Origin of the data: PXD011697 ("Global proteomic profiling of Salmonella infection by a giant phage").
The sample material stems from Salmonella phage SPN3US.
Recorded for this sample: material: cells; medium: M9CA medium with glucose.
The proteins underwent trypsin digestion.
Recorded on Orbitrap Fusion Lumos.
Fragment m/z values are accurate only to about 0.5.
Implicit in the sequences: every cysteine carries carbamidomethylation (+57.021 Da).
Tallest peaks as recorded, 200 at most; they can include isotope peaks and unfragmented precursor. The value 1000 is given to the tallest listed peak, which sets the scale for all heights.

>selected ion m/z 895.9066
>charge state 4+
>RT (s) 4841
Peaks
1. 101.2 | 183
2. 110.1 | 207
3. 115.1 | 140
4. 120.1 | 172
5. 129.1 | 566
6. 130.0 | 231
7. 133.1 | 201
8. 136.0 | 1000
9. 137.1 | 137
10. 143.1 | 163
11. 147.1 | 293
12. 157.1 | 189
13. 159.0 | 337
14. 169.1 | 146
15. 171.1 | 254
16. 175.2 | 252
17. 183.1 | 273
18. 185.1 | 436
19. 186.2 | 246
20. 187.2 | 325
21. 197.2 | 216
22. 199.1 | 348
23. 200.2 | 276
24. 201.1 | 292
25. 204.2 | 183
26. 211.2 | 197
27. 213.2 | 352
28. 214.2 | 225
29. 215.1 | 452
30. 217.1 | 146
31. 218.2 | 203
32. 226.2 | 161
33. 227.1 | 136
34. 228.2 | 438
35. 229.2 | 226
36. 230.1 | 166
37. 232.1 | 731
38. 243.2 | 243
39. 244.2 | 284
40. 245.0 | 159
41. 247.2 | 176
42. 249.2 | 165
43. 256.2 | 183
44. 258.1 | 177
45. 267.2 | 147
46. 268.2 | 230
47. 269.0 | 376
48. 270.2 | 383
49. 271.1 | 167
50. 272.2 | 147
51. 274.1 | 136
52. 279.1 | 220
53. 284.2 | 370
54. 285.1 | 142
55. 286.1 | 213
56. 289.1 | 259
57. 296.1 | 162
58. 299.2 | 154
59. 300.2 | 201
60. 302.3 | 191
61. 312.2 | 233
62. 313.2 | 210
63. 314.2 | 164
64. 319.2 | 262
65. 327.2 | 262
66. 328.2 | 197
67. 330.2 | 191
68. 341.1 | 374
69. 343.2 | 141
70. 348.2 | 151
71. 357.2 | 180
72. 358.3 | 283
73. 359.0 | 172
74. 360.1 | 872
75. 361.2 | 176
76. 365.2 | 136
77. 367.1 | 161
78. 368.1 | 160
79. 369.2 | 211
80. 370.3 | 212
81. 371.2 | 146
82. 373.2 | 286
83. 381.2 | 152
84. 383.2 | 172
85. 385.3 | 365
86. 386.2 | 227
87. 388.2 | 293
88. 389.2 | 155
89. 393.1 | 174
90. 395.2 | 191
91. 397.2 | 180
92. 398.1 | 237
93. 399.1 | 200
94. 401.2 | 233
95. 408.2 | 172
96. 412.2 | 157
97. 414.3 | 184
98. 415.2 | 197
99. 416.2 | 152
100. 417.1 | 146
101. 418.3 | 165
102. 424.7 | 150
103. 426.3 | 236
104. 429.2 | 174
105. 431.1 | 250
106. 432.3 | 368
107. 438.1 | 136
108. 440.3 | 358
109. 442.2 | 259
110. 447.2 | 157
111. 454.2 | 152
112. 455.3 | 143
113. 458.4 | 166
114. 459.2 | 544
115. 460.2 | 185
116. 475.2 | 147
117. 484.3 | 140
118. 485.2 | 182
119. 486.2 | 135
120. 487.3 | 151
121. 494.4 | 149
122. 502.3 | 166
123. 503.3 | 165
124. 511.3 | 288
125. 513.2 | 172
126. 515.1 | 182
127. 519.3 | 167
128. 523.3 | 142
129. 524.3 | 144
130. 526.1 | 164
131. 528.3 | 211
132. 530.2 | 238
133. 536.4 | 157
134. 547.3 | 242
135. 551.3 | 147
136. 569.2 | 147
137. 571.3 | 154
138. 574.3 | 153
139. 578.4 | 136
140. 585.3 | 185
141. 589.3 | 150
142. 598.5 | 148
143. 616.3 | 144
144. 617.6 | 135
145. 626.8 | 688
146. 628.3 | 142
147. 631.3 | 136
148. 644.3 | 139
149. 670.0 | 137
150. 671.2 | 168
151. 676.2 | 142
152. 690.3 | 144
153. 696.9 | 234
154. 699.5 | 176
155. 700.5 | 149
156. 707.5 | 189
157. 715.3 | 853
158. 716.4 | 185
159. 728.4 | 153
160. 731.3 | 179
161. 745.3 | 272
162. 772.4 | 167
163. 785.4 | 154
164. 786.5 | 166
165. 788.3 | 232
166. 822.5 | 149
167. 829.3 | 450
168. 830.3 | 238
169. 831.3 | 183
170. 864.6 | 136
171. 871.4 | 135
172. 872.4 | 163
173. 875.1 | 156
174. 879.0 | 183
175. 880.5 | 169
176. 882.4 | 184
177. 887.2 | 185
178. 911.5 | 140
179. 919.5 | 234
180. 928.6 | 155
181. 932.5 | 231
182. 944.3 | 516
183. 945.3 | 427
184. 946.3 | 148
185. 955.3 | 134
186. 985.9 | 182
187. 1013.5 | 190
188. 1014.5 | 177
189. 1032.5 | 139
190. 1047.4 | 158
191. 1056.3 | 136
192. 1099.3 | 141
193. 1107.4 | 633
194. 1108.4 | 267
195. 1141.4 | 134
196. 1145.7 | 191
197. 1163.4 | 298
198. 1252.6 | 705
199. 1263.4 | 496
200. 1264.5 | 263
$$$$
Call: ACQVACSEWNDIRDEVGNNVGVYDNPADLTAK, confident, 99%
Theoretical neutral mass: 3579.5995 Da
Intensity explained: 22%
Observed mass: 3579.597 Da
Order taken from the database: A1-C2, S7-V20, G21-V22, P26-A27, T30-A31
Identified fragments: y1-H2O at 129.1, Imm-Y at 136.0, y1 at 147.1, Imm-W at 159.0, b2 at 232.1, y3 at 319.2, b3 at 360.1, b3 iso1 at 361.2, y4 at 432.3, b4 at 459.2, b4 iso1 at 460.2, b5-NH3 at 513.2, b5 at 530.2, y5 at 547.3, b6 at 690.3, y7 at 715.3, y7 iso1 at 716.4, y8 at 829.3, y8 iso1 at 830.3, y9 at 944.3, y10 at 1107.4, y10 iso1 at 1108.4, y12 at 1263.4, y12 iso1 at 1264.5